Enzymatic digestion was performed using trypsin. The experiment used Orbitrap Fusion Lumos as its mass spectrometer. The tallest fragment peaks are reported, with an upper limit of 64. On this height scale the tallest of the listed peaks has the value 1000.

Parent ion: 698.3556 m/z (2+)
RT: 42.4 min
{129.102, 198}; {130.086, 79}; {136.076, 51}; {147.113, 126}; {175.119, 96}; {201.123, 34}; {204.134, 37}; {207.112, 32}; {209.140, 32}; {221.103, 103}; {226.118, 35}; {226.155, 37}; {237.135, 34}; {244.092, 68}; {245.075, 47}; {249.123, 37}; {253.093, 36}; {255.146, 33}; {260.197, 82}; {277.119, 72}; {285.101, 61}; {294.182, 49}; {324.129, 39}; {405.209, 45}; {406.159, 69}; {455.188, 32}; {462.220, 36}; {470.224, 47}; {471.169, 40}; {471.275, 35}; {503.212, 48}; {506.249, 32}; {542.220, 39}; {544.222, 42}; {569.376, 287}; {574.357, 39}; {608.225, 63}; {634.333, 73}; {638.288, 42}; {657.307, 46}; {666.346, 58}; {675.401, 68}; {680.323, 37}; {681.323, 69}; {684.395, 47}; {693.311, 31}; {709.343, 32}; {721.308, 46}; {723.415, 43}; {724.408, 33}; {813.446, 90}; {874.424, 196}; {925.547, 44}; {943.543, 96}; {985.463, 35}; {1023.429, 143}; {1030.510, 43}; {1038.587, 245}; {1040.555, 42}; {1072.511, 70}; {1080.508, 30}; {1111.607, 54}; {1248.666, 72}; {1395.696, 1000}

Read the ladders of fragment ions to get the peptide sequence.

The precursor sits at m/z 698.3556 with charge 2+, so the neutral mass is 1394.697 Da.

In the y series, reading runs from the C-terminus and begins at water plus a proton (19.018):
y1 147.113: +128.095 = K
y2 260.197: +113.084 = L/I
y 574.357: +314.160 = maybe K + W; order not shown
y 675.401: +101.044 = T
y 925.547: +250.146 = maybe H + L/I; order not shown
y 1111.607: +186.060 = maybe W, or A + D, or E + G; order not shown
y 1248.666: +137.059 = H
Intact peptide (MH+) less the final y ion: 147.04 = M(+15.99)

The b series goes from the N-terminus, and its starting value is a proton (1.007):
b2 285.101: +284.094 = maybe H + M(+15.99); order not shown
b 471.169: +186.068 = maybe W, or A + D, or E + G; order not shown
b 608.225: +137.056 = H
b 721.308: +113.083 = L/I
b 1023.429: +302.121 = residues left unassigned
Remaining mass between the last b ion and MH+ - H2O: 354.26 = residues left unassigned

From b 1023.429, y 574.357 and the neutral mass: 201.07 = maybe N + S; order not shown
From b 1023.429, y 260.197 and the neutral mass: 113.09 = L/I

So far the sequence reads M[+15.9949]H<gap 186.068>HLT<gap 201.07>LLK, with masses in place of the unread parts. Leu and Ile weigh the same, so both are written L.

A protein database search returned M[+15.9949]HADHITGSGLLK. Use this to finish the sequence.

AD weighs 186.064, for the gap of 186.068.
GSG weighs 201.075, for the gap of 201.07.
Calculated mass 1394.698 Da; observed 1394.697 Da.

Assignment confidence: almost certain
Ion assignments:
y1 147.113
y2 260.197
y6 574.357
y7 675.401
y9 925.547
y11 1111.607
y12 1248.666
b2 285.101
b4 471.169
b5 608.225
b6 721.308
b10 1023.429
y1-18 129.102
y1-17 130.086
b2-64 221.103
b5-64 544.222
b6-64 657.307
b10-18^2+ 503.212
b11-64 1072.511
a6 693.311
prec 1395.696